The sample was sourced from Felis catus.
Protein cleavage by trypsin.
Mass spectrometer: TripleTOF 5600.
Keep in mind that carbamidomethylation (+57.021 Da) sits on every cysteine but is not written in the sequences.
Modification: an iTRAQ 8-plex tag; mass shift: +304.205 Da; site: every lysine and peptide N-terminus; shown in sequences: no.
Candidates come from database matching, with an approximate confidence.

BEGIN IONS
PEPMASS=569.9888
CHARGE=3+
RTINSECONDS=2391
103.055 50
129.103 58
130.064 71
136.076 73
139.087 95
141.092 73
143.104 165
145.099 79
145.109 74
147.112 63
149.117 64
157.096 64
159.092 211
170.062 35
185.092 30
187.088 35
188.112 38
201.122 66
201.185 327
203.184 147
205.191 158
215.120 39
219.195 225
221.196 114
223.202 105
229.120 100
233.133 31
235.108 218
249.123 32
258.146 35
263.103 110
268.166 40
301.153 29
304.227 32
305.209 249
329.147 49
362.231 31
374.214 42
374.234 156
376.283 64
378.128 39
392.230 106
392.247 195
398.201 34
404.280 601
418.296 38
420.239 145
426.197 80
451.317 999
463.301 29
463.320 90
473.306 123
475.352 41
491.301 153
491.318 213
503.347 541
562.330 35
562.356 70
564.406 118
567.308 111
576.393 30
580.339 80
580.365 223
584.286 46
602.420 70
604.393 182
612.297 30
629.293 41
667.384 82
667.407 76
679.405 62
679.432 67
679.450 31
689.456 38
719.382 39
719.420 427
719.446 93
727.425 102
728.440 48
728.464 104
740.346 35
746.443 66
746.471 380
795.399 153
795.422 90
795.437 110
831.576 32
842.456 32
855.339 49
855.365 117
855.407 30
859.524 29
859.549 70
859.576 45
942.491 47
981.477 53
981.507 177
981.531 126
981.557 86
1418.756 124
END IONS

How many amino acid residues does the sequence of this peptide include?
Length: 9 residues.

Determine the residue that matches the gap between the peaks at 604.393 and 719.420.
Taking the difference yields 115.027, in agreement with aspartate (D), residue mass 115.027.

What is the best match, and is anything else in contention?
SVLDFDFEK
Confidence: 90%
Lower-ranked matches: none

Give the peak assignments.
378.128 int(DFD), 392.247 b1, 451.317 y1, 463.320 a2, 473.306 b2-H2O, 491.318 b2, 562.356 y2-H2O, 576.393 a3, 580.365 y2, 604.393 b3, 719.420 b4, 727.425 y3, 842.456 y4, 981.531 b6
Further peaks fit a co-eluting peptide: VVVSGLPPSGSWQDLK, 4+, precursor 570.08. Ions: 503.347 b2, 564.406 y2, 602.420 b3, 679.432 y3, 746.471 b5, 859.549 b6, 1418.756 y10